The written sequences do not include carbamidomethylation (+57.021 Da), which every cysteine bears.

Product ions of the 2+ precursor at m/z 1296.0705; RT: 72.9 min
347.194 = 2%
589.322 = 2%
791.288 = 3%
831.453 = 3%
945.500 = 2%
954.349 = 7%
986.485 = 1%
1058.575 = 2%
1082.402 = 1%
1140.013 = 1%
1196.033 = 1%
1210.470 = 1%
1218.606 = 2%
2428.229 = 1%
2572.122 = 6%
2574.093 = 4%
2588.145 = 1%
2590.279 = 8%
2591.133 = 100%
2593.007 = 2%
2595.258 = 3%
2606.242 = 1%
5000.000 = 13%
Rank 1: AEDCSDLYQQYCLNEIEIAEK (0.99)
Mods: only the fixed ones
Error: +2.4 ppm
Bond coverage: 11 of 20
Precursor neutral mass: 2590.126 Da
Order taken from the database: A1-E2, D3-L7, E15-I16, E17-I18, A19-K21
Identified fragments: y3 347.194, y5 589.322, b7 791.288, y7 831.453, y8 945.500, b8 954.349, y9 1058.575, b9 1082.402, y19^2 1196.033, b10 1210.470, y10 1218.606, precursor 2591.133

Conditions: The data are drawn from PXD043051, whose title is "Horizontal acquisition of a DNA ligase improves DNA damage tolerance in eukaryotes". Organism of origin: Adineta vaga. Sample details: material: whole animal soluble protein extract. enzyme=trypsin. The experiment used timsTOF Pro as its mass spectrometer.